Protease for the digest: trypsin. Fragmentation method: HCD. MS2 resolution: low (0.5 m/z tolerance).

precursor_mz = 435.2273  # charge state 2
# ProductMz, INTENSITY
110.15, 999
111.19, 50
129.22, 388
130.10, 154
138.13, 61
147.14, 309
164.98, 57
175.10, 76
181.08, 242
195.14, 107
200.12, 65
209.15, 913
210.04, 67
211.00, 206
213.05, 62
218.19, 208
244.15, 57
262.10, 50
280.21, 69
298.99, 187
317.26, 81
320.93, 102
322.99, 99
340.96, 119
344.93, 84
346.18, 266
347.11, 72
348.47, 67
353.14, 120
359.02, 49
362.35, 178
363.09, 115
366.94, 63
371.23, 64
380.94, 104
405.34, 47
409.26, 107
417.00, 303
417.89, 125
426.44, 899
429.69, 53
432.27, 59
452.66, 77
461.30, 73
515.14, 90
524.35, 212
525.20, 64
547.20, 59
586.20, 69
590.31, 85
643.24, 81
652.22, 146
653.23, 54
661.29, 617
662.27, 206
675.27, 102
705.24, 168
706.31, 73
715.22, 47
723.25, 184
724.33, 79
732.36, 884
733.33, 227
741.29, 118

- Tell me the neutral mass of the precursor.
  That works out to 868.440 Da: (m/z − 1.00728) × 2.

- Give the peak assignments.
  147.14 -> y1, 218.19 -> y2, 346.18 -> y3, 461.30 -> y4, 590.31 -> y5, 661.29 -> y6, 732.36 -> y7, 209.15 -> b2, 280.21 -> b3, 409.26 -> b4, 524.35 -> b5, 652.22 -> b6, 723.25 -> b7, 362.35 -> b7(2+), 129.22 -> y1-H2O, 200.12 -> y2-H2O, 643.24 -> y6-H2O, 262.10 -> b3-H2O, 705.24 -> b7-H2O, 181.08 -> a2, 426.44 -> precursor-H2O(2+), 525.20 -> b5 isotope, 653.23 -> b6 isotope, 662.27 -> y6 isotope, 724.33 -> b7 isotope, 733.33 -> y7 isotope

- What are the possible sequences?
  HAAEDKAK
Chance of being right: 0.99

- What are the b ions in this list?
  b2, b3, b4, b5, b6 and b7.

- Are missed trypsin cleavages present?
  1, located after K6.

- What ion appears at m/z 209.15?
  m/z 209.15 represents b2, namely the first 2 residues (HA), charge 1+.